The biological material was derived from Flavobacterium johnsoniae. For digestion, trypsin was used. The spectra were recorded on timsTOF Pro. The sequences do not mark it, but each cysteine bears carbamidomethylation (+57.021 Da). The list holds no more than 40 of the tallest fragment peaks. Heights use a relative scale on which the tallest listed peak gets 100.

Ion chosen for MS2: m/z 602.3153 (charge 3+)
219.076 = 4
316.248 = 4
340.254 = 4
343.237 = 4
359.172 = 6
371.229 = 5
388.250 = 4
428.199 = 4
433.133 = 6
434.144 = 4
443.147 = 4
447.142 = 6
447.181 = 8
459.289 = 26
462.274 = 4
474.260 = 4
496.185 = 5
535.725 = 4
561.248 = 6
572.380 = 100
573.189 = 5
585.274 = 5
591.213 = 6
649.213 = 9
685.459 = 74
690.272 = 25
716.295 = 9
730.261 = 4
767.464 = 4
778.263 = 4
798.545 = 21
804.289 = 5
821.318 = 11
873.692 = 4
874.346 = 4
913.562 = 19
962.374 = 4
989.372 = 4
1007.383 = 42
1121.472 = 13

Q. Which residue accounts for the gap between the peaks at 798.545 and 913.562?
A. The gap comes to 115.017. The residue that fits is aspartate (D), residue mass 115.027.

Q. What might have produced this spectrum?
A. VMQSEDMADLIIAQLK
Posterior probability: 99%
Alternatives: -

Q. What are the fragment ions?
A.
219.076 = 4 [?]
316.248 = 4 [?]
340.254 = 4 [?]
343.237 = 4 [y6^2]
359.172 = 6 [b3]
371.229 = 5 [y3-NH3]
388.250 = 4 [y3]
428.199 = 4 [b4-H2O]
433.133 = 6 [?]
434.144 = 4 [?]
443.147 = 4 [?]
447.142 = 6 [?]
447.181 = 8 [?]
459.289 = 26 [y4]
462.274 = 4 [?]
474.260 = 4 [?]
496.185 = 5 [?]
535.725 = 4 [?]
561.248 = 6 [?]
572.380 = 100 [y5]
573.189 = 5 [?]
585.274 = 5 [?]
591.213 = 6 [?]
649.213 = 9 [?]
685.459 = 74 [y6]
690.272 = 25 [b6]
716.295 = 9 [?]
730.261 = 4 [?]
767.464 = 4 [?]
778.263 = 4 [?]
798.545 = 21 [y7]
804.289 = 5 [b7-NH3]
821.318 = 11 [b7]
873.692 = 4 [?]
874.346 = 4 [b8-H2O]
913.562 = 19 [y8]
962.374 = 4 [?]
989.372 = 4 [b9-H2O]
1007.383 = 42 [b9]
1121.472 = 13 [?]

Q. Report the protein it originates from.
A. 3-oxoacyl-[acyl-carrier protein] reductase (SAMN05444388_102619, A0A1M5JN65), residues 206 to 221.

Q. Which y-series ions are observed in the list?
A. y3, y4, y5, y6, y7 and y8.

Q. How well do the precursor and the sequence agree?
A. The m/z should be 602.3110 in theory, so the error is +7.2 ppm.